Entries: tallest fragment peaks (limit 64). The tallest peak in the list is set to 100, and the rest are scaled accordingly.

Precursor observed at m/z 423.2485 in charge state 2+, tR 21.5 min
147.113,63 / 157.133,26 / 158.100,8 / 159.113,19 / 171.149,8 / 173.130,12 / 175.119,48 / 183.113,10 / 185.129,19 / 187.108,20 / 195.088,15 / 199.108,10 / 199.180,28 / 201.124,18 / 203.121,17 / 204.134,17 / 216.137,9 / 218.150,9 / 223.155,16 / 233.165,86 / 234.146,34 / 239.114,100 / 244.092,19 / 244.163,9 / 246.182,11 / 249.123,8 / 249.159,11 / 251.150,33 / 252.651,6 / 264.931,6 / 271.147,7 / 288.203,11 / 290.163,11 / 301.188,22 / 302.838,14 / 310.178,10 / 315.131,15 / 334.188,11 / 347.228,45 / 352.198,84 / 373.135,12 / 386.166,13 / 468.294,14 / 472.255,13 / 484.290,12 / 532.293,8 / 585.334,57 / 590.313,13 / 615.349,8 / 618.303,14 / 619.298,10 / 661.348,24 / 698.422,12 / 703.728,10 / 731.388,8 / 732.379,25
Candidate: FITHISK, 99%
Mods: none | Formula: C40H64N10O10 | Mass error: +2.1 ppm | Source protein: Mediator of RNA polymerase II transcription subunit 23 (MED23, Q9ULK4) | Position in protein: 1331-1337 | Species: Homo sapiens | Precursor neutral mass: 844.482 Da | Order not shown by the fragments: none
Annotated peaks:
* 147.113 = y1
* 216.137 = y2-H2O
* 233.165 = a2
* 234.146 = y2
* 334.188 = int(ITH-H2O)
* 347.228 = y3
* 352.198 = int(ITH)
* 484.290 = y4
* 585.334 = y5
* 698.422 = y6

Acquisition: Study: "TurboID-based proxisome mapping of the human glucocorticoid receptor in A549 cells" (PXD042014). Species sampled: Homo sapiens. Conditions of this sample: strain: A549; material: cells; extract: streptavidin pull-down of biotinylated proteins. Enzymatic digestion was performed using trypsin. The instrument in this experiment was Q Exactive HF; ions were fragmented by HCD.